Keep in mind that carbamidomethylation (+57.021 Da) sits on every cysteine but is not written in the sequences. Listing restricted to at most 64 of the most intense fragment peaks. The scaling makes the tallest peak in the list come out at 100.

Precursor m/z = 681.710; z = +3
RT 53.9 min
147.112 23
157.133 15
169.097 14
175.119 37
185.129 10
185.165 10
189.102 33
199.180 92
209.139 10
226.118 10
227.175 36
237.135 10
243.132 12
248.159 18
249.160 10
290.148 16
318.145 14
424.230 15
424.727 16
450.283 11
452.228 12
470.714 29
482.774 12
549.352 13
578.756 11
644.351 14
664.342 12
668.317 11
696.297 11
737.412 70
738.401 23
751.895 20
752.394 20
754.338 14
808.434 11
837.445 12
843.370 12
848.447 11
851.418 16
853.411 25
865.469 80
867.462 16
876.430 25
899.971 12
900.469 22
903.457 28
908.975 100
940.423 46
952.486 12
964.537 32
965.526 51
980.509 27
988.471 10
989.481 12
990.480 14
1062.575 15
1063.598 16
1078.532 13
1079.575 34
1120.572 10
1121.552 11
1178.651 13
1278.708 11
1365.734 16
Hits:
* ILGSGLHSSQVVQGMVFKR - secure
Mods: none | Molecular formula: C90H151N27O25S | Theoretical neutral mass: 2042.1095 Da | Bonds covered: 13 of 18 | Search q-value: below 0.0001 | Species: Nasonia vitripennis | Measured neutral mass: 2042.108 Da
Fragment matches:
147.112 23 unassigned
157.133 15 unassigned
169.097 14 unassigned
175.119 37 y1+
185.129 10 unassigned
185.165 10 unassigned
189.102 33 unassigned
199.180 92 a2+
209.139 10 unassigned
226.118 10 unassigned
227.175 36 b2+
237.135 10 unassigned
243.132 12 unassigned
248.159 18 unassigned
249.160 10 unassigned
290.148 16 unassigned
318.145 14 unassigned
424.230 15 unassigned
424.727 16 y7-NH3++
450.283 11 y3+
452.228 12 unassigned
470.714 29 unassigned
482.774 12 y8++
549.352 13 y4+
578.756 11 unassigned
644.351 14 unassigned
664.342 12 unassigned
668.317 11 unassigned
696.297 11 unassigned
737.412 70 y6+
738.401 23 unassigned
751.895 20 y13++
752.394 20 y13++ 13C
754.338 14 unassigned
808.434 11 y14++
837.445 12 unassigned
843.370 12 unassigned
848.447 11 y7-NH3+
851.418 16 unassigned
853.411 25 unassigned
865.469 80 y7+
867.462 16 unassigned
876.430 25 unassigned
899.971 12 y17-H2O++
900.469 22 y17-NH3++
903.457 28 unassigned
908.975 100 y17++
940.423 46 unassigned
952.486 12 unassigned
964.537 32 y8+
965.526 51 y18++
980.509 27 b10+
988.471 10 unassigned
989.481 12 unassigned
990.480 14 unassigned
1062.575 15 b11-NH3+
1063.598 16 y9+
1078.532 13 unassigned
1079.575 34 b11+
1120.572 10 unassigned
1121.552 11 unassigned
1178.651 13 b12+
1278.708 11 y11+
1365.734 16 y12+

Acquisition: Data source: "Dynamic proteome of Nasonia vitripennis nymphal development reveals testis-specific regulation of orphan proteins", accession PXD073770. The sample analysed here came from Nasonia vitripennis. The digesting enzyme was trypsin. The experiment used Q Exactive HF as its mass spectrometer.